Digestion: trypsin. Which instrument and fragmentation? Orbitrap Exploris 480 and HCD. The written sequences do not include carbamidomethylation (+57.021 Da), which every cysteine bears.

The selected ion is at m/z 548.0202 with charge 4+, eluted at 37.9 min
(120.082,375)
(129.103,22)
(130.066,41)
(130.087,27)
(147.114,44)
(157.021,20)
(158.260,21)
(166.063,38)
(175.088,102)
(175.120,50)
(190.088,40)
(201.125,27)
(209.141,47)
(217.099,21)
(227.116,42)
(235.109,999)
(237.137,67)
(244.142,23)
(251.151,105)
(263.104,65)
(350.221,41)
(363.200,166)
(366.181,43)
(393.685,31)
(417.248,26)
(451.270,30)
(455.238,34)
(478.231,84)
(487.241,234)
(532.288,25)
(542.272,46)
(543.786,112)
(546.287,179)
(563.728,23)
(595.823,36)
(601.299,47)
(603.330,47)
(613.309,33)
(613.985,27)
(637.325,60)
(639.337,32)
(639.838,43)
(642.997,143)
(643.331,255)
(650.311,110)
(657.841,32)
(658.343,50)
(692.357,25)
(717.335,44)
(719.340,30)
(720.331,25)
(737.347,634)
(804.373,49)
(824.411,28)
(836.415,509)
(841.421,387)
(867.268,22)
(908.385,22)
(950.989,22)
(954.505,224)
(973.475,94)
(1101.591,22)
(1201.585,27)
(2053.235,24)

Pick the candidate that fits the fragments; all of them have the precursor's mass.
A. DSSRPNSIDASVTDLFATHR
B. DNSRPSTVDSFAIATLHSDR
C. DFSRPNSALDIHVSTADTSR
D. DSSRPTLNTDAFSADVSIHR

C, DFSRPNSALDIHVSTADTSR.

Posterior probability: 0.99
Assignments: 120.082 (imm F), 175.120 (y1), 209.141 (int. HV-CO), 235.109 (a2), 237.137 (int. HV), 244.142 (y2-H2O), 251.151 (int. IH), 263.104 (b2), 350.221 (int. IHV), 363.200 (y3), 366.181 (int. DIH), 393.685 (b7-H2O 2+), 455.238 (int. SRPN), 478.231 (y4), 487.241 (y9 2+), 543.786 (y10 2+), 601.299 (y11 2+), 613.985 (y17 3+), 642.997 (y18 3+), 643.331 (y18 3+ 13C), 650.311 (y6), 657.841 (y12 2+), 658.343 (y12 2+ 13C), 717.335 (b6), 719.340 (y7-H2O), 737.347 (y7), 804.373 (b7), 836.415 (y8), 973.475 (y9), 1201.585 (y11)